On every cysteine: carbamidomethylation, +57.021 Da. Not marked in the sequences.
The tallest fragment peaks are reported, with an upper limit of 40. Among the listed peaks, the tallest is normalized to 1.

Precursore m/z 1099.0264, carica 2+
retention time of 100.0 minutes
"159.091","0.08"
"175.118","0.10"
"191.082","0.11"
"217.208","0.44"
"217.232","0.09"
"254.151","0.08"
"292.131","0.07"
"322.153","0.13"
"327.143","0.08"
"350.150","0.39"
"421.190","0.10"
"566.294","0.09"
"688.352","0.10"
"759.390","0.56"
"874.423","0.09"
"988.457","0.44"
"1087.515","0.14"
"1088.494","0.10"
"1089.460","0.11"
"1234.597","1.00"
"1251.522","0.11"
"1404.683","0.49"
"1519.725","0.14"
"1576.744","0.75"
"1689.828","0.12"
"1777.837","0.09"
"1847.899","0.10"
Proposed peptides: {"YWASLGDGIFVNDAFGTAHR": "very high, 99%"}
Mods: none
Monoisotopic mass: 2196.0389 Da
Precursor mass error: -0.3 ppm
Matched intensity: 77%
Bonds covered: 13 of 19
Protein: Phosphoglycerate kinase (pgk, Q8DVV2)
Species: Streptococcus mutans
Residues the ladder does not order: Y1-W2, G8-I9, F15-H19
Ions assigned:
175.118 y1
688.352 y6
759.390 y7
874.423 y8
988.457 y9
1087.515 y10
1234.597 y11
1404.683 y13
1519.725 y14
1576.744 y15
1689.828 y16
1847.899 y18
350.150 b2
421.190 b3
322.153 a2
159.091 Imm-W

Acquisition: Biological source: Streptococcus mutans serotype C. Recorded for this sample: material: cytoplasmic membrane; medium: Terleckyj defined medium; genotype: sfp deletion. Digestion was done with trypsin. These spectra were measured on Q Exactive HF.